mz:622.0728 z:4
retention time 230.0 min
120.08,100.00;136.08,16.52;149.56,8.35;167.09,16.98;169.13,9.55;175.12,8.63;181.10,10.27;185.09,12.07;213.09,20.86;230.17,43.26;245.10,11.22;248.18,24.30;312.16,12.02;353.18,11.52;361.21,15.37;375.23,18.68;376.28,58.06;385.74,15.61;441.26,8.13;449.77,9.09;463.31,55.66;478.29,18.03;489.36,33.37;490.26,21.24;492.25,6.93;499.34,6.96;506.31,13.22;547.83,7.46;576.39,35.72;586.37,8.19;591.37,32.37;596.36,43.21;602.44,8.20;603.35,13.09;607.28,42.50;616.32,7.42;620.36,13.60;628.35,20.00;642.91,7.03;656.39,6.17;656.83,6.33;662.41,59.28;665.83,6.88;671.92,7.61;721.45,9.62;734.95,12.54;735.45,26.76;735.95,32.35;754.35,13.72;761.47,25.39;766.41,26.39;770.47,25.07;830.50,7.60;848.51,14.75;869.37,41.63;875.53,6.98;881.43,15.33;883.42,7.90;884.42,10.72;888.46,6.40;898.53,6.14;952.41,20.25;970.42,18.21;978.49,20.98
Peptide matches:
1. [TMT6plex]-MMDFDTFLPM[Oxidation]LQH[Carbamidomethyl]ISK[TMT6plex] | more likely than not
2. [TMT6plex]-MMDFDTFLP[Oxidation]MLQH[Carbamidomethyl]ISK[TMT6plex] | less likely
Precursor neutral mass: 2484.262 Da
Assignments, assuming the first: 376.28 = y(1) | 463.31 = y(2) | 576.39 = y(3) | 770.47 = y(4) | 385.74 = y(4)²⁺ | 898.53 = y(5) | 449.77 = y(5)²⁺ | 506.31 = y(6)²⁺ | 628.35 = y(8)²⁺ | 361.21 = b(1) | 492.25 = b(2) | 607.28 = b(3) | 754.35 = b(4) | 869.37 = b(5) | 970.42 = b(6) | 441.26 = y(5)-NH3²⁺ | 596.36 = y(8)-CH4SO²⁺ | 952.41 = b(6)-H2O | 245.10 = internal-PM[Oxidation] | 120.08 = F immonium | 230.17 = tag ion

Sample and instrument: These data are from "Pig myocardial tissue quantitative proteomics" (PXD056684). Taxonomy: Sus scrofa domesticus. Experimental condition: strain: Large White; material: myocardial tissue. The digestion used trypsin. Instrument: Orbitrap Fusion (fragmentation by HCD).